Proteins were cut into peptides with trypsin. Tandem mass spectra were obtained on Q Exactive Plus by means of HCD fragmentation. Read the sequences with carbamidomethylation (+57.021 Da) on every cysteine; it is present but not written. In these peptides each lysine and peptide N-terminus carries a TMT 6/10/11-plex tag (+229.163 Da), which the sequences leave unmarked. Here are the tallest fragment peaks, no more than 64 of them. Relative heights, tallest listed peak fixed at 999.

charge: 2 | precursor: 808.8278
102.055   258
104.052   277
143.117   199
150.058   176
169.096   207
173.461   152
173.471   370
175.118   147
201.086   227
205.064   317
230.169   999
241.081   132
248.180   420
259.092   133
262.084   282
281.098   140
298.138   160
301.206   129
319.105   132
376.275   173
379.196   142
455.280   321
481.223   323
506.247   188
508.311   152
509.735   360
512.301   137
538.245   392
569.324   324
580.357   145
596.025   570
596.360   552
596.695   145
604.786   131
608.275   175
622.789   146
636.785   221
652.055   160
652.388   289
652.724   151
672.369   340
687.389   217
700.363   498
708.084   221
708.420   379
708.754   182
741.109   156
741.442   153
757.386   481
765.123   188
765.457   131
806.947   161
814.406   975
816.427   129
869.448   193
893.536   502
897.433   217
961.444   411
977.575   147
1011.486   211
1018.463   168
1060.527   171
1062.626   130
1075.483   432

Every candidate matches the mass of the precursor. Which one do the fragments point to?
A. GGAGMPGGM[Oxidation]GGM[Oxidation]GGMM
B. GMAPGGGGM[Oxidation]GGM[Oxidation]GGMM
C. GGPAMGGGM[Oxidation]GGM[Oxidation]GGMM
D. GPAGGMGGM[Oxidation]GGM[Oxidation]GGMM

Option: D; peptide: GPAGGMGGM[Oxidation]GGM[Oxidation]GGMM.

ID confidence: strong
Other candidates: GPAGGMGGM[Oxidation]GGMGGM[Oxidation]M [very weak]
Matched peaks, taking the likeliest candidate:
150.058	y_1
281.098	y_2
455.280	b_3
512.301	b_4
569.324	b_5
700.363	b_6
757.386	b_7
814.406	b_8
961.444	b_9
1018.463	b_10
1075.483	b_11
1011.486	b_11-64
672.369	a_6
262.084	internal GGM[Oxidation]
319.105	internal GGM[Oxidation]G
104.052	immonium M
230.169	tag ion